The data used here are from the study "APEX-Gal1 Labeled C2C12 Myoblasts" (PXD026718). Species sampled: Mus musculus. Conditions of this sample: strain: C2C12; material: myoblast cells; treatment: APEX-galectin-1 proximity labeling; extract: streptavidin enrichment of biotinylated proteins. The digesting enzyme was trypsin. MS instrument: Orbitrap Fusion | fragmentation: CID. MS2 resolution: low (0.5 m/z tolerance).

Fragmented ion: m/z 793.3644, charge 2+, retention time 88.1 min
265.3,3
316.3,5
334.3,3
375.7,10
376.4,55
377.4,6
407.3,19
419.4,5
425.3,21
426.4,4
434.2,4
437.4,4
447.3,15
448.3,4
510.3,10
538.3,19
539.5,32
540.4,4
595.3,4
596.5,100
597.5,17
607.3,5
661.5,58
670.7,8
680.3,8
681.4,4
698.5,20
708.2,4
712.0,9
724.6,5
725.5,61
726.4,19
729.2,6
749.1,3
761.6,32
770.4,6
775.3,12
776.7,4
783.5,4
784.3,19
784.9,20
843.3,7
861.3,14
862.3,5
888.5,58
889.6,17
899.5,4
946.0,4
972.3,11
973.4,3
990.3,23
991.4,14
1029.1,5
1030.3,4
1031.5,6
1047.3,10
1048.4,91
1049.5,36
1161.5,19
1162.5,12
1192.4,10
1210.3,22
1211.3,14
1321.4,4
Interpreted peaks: {"376.4": "y1", "539.5": "y2", "596.5": "y3", "725.5": "y4", "888.5": "y5", "1048.4": "y6", "1161.5": "y7", "661.5": "y8++", "712.0": "y9++", "265.3": "b2", "425.3": "b3", "538.3": "b4", "698.5": "b5", "861.3": "b6", "990.3": "b7", "1047.3": "b8", "1031.5": "y6-NH3", "407.3": "b3-H2O", "680.3": "b5-H2O", "843.3": "b6-H2O", "972.3": "b7-H2O", "1192.4": "b9-H2O", "510.3": "a4", "784.3": "p-H2O++", "377.4": "y1 13C", "426.4": "b3 13C", "540.4": "y2 13C", "597.5": "y3 13C", "681.4": "b5-H2O 13C", "726.4": "y4 13C", "862.3": "b6 13C", "889.6": "y5 13C", "973.4": "b7-H2O 13C", "991.4": "b7 13C", "1049.5": "y6 13C", "1162.5": "y7 13C"}
Candidate: YTC[+57.0215]IC[+57.0215]YEGYK[+229.1629] [0.99]
Chemical formula: C68[13C]4H105N14[15N]O21S2; Theoretical neutral mass: 1584.7155 Da; Explained intensity: 79%; Taxon: Mus musculus; Neutral mass: 1584.714 Da; Residues the ladder does not order: none